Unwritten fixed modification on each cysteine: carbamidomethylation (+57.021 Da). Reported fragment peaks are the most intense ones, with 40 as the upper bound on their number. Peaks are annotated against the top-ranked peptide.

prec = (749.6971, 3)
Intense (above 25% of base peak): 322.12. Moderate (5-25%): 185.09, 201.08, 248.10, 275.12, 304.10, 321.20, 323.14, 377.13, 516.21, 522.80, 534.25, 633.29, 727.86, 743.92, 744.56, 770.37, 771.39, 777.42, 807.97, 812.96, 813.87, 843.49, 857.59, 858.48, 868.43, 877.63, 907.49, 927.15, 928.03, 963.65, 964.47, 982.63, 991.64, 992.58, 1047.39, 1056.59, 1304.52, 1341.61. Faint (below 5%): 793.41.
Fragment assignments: y1+ (185.09); b2-H2O+ or b4++ (248.10); y2-H2O+ (304.10); y2+ (322.12); b3-H2O+ (377.13); y4-H2O+ (516.21); y8++ (522.80); y4+ (534.25); y5+ (633.29); y12++ (727.86); precursor-H2O+++ (743.92); y6+ (770.37); y6+ 13C (771.39); y13++ (777.42); b7+ (793.41); b14++ (807.97); y14++ (812.96); b15++ (857.59); y15-H2O++ (868.43); y15++ (877.63); y7+ (907.49); y16++ (927.15); b17++ (963.65); y17-H2O++ (982.63); y17++ (991.64); y18-NH3++ or y18-H2O++ (1047.39)
Proposed peptides:
1. K[+8.0142]EEVEAVSGEHHHHVPDHR[+10.0083] (99%)
Modifications: a heavy SILAC label on K1 and a heavy SILAC label on R19
Calculated monoisotopic mass: 2246.0696 Da
Error: -0.1 ppm
Matched intensity: 79%
Protein match: Sarcoplasmic reticulum histidine-rich calcium-binding protein (HRC, P23327)
Residues: 326-344
Protein's organism: Homo sapiens
Neutral mass: 2246.069 Da
Order taken from the database: K1-E2, S8-H11, P16-D17

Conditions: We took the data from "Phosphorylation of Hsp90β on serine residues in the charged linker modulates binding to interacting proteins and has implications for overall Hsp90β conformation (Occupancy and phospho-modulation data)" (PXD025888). The sample is from Homo sapiens. MS instrument: Orbitrap Fusion. Fragment masses are of low resolution, good to about 0.5 m/z.